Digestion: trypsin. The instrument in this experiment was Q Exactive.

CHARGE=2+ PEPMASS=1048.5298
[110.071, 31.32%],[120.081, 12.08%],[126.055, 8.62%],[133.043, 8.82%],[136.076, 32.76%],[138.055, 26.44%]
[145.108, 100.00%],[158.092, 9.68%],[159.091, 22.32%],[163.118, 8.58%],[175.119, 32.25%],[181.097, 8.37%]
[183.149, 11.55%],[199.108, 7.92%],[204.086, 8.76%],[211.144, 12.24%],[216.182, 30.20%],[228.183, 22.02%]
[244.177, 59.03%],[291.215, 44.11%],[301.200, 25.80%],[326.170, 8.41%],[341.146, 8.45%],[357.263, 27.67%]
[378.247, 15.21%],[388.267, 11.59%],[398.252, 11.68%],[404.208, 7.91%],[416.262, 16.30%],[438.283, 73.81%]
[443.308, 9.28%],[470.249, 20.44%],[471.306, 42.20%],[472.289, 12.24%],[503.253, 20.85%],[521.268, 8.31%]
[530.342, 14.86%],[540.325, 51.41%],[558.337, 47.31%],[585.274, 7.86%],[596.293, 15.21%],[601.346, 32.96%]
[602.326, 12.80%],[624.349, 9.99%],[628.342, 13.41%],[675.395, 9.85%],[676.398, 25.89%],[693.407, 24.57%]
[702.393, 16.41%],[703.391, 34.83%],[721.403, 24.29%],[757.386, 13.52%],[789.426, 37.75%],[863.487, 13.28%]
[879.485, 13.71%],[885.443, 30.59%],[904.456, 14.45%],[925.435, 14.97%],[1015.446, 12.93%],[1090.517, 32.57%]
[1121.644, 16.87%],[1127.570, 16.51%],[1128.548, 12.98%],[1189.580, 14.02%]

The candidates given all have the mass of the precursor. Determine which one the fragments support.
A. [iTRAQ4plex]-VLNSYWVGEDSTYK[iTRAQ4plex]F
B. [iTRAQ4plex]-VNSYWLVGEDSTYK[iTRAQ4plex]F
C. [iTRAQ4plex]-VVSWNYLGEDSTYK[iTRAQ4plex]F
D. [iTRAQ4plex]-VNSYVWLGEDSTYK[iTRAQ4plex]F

Chosen: A ([iTRAQ4plex]-VLNSYWVGEDSTYK[iTRAQ4plex]F). Matched fragment ions of the b and y series: 12 for A, 8 for B, 7 for C and 7 for D.

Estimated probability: 99%
Identified fragments: y2 (438.283); y3 (601.346); y4 (702.393); y5 (789.426); y6 (904.456); y8 (1090.517); y9 (1189.580); b1 (244.177); b2 (357.263); b3 (471.306); b4 (558.337); b5 (721.403); b4-H2O (540.325); b5-H2O (703.391); a1 (216.182); a3 (443.308); a4 (530.342); a5 (693.407); STYK[iTRAQ4plex] internal (624.349); imm F (120.081); imm Y (136.076); imm W (159.091); cleaved tag (145.108)